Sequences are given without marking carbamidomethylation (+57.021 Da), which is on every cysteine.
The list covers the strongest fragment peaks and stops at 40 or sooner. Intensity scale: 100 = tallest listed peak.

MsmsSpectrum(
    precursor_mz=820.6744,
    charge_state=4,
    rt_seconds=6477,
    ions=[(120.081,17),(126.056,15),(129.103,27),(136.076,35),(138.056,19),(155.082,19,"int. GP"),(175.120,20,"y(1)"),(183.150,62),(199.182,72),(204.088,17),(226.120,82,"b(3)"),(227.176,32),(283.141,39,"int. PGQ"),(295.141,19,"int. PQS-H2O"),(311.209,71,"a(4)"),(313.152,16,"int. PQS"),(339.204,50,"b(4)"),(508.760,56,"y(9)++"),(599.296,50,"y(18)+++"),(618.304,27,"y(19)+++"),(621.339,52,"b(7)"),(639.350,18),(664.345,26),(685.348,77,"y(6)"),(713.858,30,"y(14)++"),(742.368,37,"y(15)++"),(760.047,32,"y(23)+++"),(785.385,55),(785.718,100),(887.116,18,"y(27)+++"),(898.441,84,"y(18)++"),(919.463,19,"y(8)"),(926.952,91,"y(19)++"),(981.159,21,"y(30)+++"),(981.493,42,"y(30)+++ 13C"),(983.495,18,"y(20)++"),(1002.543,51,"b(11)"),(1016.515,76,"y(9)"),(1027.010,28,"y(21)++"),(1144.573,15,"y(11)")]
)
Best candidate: AGPIPGQPGLNPQSLGPQSGPGQGAPPHPGQMPR
Match confidence: 0.90
Also possible: none found
Calculated mass: 3278.6367 Da
Explained intensity: 70%
Bonds covered: 15 of 33
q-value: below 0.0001
Measured neutral mass: 3278.668 Da

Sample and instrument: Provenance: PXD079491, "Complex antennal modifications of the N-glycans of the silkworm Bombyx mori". Sample: Bombyx mori. Conditions of this sample: extract: HILIC glycopeptide enrichment, trypsin in-solution digest. Protease used: trypsin. Precursors were fragmented using HCD; instrument: Q Exactive HF.